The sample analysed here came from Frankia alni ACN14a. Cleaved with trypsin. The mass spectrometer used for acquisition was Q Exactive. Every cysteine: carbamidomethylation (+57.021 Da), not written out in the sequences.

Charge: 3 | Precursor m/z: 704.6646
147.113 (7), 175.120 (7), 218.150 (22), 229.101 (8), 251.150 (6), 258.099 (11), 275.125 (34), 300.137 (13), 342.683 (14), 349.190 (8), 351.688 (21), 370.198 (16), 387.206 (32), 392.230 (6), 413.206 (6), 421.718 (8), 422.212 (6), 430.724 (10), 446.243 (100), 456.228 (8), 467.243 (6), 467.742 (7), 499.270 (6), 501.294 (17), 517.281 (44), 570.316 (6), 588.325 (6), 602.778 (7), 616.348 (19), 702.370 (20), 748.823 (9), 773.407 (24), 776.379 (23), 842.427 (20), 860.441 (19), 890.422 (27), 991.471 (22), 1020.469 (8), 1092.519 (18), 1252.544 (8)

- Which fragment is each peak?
  147.113 y1, 218.150 y2, 229.101 internal-PM, 251.150 b4^2, 275.125 b2, 300.137 internal-APM, 342.683 b6-H2O^2, 349.190 y3, 351.688 b6^2, 370.198 b3-H2O, 387.206 b7^2, 421.718 b8-H2O^2, 422.212 b8-NH3^2, 430.724 b8^2, 446.243 y4, 501.294 b4, 517.281 y5, 570.316 b5-H2O, 588.325 b5, 602.778 b11-H2O^2, 616.348 y6, 702.370 b6, 748.823 b13^2, 773.407 b7, 776.379 y7, 842.427 b8-H2O, 860.441 b8, 890.422 y8, 991.471 y9, 1020.469 b9, 1092.519 y10, 1252.544 y11

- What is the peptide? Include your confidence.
  HHILSNASCTTNCVAPMAK
Assignment confidence: secure

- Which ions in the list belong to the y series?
  y1, y2, y3, y4, y5, y6, y7, y8, y9, y10 and y11.

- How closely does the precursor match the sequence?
  The calculated value is m/z 704.6643, and the resulting error is +0.4 ppm.

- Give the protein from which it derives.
  Glyceraldehyde-3-phosphate dehydrogenase A (gapA, Q0RH05), residues 146 to 164.